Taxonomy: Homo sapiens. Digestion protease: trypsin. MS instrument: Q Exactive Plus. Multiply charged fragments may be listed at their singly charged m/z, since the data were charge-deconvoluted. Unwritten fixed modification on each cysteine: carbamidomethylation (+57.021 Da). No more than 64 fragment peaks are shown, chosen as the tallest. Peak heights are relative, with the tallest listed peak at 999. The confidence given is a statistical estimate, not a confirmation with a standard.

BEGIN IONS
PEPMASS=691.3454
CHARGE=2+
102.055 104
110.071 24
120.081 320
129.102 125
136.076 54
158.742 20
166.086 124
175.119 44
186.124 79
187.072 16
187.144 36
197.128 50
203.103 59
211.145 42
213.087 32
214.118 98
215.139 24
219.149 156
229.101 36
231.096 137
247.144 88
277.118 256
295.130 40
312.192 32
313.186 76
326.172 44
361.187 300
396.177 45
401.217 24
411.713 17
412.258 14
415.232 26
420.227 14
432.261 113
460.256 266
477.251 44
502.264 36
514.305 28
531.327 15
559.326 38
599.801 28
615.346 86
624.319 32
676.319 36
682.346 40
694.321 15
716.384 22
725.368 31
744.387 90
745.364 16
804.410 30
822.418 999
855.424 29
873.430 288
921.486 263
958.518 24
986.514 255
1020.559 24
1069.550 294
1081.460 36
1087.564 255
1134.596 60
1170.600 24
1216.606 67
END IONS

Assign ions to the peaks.
m/z 166.086: y1 +F
m/z 295.130: y2 +E
m/z 396.177: y3 +T
m/z 401.217: b5
m/z 502.264: b6 +T
m/z 615.346: b7 +I
m/z 744.387: b8 +E
m/z 873.430: b9 +E
m/z 986.514: b10 +L
m/z 1087.564: b11 +T
m/z 1216.606: b12 +E
m/z 277.118: y2-H2O
m/z 855.424: b9-H2O
m/z 1069.550: b11-H2O
m/z 599.801: b12-H2O 2+
m/z 958.518: a10
m/z 682.346: precursor-H2O 2+
m/z 102.055: E immonium
m/z 120.081: F immonium

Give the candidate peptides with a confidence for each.
KSGGATIEELTEF
Reliability: 99%
Next best: n/a

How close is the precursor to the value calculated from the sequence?
Taking 691.3459 as the calculated m/z, the error equals -0.7 ppm.

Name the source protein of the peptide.
Isoform E of Protein SON (SON, P18583-6), residues 2096 to 2108.

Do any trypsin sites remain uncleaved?
The sequence shows 1: after K1.

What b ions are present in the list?
b5, b6, b7, b8, b9, b10, b11 and b12.